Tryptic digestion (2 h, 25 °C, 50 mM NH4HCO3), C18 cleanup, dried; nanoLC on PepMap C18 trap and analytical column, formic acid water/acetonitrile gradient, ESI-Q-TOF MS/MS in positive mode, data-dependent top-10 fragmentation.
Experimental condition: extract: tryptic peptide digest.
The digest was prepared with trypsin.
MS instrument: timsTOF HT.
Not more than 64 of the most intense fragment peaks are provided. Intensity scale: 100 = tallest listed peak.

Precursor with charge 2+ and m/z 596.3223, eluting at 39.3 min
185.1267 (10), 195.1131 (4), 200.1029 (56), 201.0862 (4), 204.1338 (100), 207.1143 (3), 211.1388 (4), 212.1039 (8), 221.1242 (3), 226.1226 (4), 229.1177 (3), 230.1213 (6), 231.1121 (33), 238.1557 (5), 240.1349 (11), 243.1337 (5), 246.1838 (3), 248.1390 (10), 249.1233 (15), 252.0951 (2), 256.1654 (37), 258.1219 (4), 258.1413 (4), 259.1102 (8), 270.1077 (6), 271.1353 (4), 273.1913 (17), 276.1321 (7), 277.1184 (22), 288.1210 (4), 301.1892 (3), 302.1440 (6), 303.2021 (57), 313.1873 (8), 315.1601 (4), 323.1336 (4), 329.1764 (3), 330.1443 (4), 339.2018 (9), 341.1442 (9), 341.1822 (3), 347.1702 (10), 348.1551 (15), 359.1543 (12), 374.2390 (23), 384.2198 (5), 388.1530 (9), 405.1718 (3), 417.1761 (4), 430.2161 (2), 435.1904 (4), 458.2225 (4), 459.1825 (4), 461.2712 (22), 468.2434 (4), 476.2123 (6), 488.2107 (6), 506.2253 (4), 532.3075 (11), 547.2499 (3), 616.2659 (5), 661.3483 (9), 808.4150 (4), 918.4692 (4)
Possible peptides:
- AIAQFEASAVGK (prob. 0.99)
Share of listed intensity explained: 69% | Bonds covered: 9 of 11 | Observed mass: 1190.630 Da | Specificity: one end was not made by the enzyme | Residues the ladder does not order: A1-I2, G11-K12
Explained peaks: {"185.1267": "b2", "200.1029": "internal AQ", "201.0862": "internal EA", "204.1338": "y2", "238.1557": "b3-H2O", "248.1390": "internal QF-CO", "249.1233": "internal FE-CO", "256.1654": "b3", "258.1413": "y6-NH3++", "270.1077": "internal EAS-H2O", "276.1321": "internal QF", "277.1184": "internal FE", "288.1210": "internal EAS", "303.2021": "y3", "313.1873": "internal IAQ", "330.1443": "internal FEA-H2O", "347.1702": "internal AQF", "348.1551": "internal FEA", "359.1543": "internal EASA", "374.2390": "y4", "384.2198": "b4", "461.2712": "y5", "476.2123": "internal AQFE", "532.3075": "y6", "661.3483": "y7", "808.4150": "y8", "918.4692": "y9-H2O"}